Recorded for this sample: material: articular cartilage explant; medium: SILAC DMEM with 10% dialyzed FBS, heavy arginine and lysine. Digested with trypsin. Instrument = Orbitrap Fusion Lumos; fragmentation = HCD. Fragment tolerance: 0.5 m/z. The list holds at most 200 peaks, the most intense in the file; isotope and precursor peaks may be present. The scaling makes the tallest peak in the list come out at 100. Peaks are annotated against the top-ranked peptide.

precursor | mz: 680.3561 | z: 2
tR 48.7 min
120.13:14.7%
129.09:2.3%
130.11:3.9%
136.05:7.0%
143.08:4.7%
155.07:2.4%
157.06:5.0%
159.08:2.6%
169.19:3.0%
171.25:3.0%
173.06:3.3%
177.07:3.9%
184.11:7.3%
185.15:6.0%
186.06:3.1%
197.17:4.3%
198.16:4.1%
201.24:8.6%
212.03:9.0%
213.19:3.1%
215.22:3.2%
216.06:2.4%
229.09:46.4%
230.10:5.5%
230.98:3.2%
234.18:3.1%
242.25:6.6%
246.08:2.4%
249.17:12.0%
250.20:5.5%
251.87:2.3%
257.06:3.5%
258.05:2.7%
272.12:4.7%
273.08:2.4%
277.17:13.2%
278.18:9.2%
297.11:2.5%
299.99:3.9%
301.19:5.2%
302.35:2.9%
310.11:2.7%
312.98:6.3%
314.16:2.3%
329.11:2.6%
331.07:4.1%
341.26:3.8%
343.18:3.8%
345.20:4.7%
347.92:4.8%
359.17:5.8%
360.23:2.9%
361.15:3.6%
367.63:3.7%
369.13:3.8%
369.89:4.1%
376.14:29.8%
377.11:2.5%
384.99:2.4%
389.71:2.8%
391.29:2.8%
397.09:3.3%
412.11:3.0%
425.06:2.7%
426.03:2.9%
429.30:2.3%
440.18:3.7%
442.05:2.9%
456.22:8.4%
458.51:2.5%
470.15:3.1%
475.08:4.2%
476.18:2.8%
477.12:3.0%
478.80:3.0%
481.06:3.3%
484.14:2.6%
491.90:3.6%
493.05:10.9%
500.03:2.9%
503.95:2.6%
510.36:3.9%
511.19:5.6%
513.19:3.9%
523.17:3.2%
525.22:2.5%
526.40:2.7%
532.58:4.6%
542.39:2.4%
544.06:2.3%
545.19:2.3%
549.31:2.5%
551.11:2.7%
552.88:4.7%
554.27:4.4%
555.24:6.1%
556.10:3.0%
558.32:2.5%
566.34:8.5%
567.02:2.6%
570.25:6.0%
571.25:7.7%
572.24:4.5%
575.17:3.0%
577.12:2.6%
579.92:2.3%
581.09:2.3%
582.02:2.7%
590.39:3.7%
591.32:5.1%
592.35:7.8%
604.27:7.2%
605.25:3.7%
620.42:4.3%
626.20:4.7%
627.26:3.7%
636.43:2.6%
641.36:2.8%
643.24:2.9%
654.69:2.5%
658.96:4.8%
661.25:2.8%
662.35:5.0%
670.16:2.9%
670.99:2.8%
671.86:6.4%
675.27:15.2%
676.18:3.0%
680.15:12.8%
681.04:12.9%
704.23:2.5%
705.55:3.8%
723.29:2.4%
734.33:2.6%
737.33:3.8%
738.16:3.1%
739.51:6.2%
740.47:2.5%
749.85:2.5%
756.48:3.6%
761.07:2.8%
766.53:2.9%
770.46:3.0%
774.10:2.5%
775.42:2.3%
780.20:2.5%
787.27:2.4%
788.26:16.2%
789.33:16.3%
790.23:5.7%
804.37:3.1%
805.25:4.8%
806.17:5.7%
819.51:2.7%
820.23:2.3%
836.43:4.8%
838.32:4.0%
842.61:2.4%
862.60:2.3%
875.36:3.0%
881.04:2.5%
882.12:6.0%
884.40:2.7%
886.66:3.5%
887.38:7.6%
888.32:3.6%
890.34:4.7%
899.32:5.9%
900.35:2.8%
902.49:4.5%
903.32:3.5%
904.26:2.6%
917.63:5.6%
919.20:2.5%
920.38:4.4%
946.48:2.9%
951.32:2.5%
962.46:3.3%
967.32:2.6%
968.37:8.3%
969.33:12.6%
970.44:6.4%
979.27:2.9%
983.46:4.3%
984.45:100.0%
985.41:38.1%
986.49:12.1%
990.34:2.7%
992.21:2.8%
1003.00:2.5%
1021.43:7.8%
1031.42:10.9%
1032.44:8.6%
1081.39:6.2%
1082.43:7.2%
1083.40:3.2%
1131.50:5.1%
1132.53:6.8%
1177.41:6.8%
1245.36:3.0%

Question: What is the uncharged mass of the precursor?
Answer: The m/z less the proton mass (1.00728), all multiplied by 2, is 1358.698 Da.

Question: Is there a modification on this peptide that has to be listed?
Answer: Yes. Modification(s): a heavy SILAC label on R12.

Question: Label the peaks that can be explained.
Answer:
| m/z | ion |
|---|---|
| 604.27 | y5 |
| 675.27 | y6 +A |
| 788.26 | y7 +L |
| 984.45 | y9 +PV |
| 493.05 | y9 2+ |
| 566.34 | y10 2+ +F |
| 229.09 | b2 +NN |
| 376.14 | b3 +F |
| 212.03 | b2-NH3 |
| 456.22 | b4-NH3 |
| 555.24 | b5-NH3 |
| 120.13 | immonium F |
| 377.11 | b3 13C |
| 556.10 | b5-NH3 13C |
| 605.25 | y5 13C |
| 676.18 | y6 13C |
| 985.41 | y9 13C |

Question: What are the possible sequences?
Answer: NNFPVLAANSFR(+10), probability 0.99

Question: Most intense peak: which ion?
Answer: Ion y9 is the peak at m/z 984.45: the last 9 residues (PVLAANSFR), charge 1+.